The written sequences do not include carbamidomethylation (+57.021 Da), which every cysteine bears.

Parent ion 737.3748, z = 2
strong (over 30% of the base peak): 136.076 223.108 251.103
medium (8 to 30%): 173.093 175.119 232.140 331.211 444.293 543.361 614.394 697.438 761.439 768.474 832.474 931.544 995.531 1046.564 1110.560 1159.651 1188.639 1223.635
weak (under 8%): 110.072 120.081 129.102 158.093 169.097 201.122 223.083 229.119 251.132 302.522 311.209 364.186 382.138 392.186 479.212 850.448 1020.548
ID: SYLDYAM(+15.99)AVIVGR (prob. 90%); else SYLDYAMSVIVGR (prob. 10%)
Mods: oxidation on M7
Elemental formula: C66H104N16O20S
Intensity explained: 86%
Source protein: DNA gyrase subunit A (gyrA, A0ACD4B600)
Observed mass: 1472.735 Da
Residues the ladder does not order: S1-Y2
Fragment annotation for the leading candidate: 136.08 imm Y, 158.09 y1-NH3, 175.12 y1, 201.12 internal LD-CO, 223.11 a2, 229.12 internal LD, 232.14 y2, 251.10 b2, 331.21 y3, 364.19 b3, 444.29 y4, 479.21 b4, 543.36 y5, 614.39 y6, 697.44 y7-CH4SO, 761.44 y7, 768.47 y8-CH4SO, 832.47 y8, 995.53 y9, 1046.56 y10-CH4SO, 1110.56 y10, 1159.65 y11-CH4SO, 1223.64 y11

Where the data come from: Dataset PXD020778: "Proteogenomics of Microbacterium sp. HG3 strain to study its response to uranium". Organism of origin: Microbacterium sp. Sample details: strain: HG3. Digestion protease: trypsin. Data acquired on Q Exactive HF.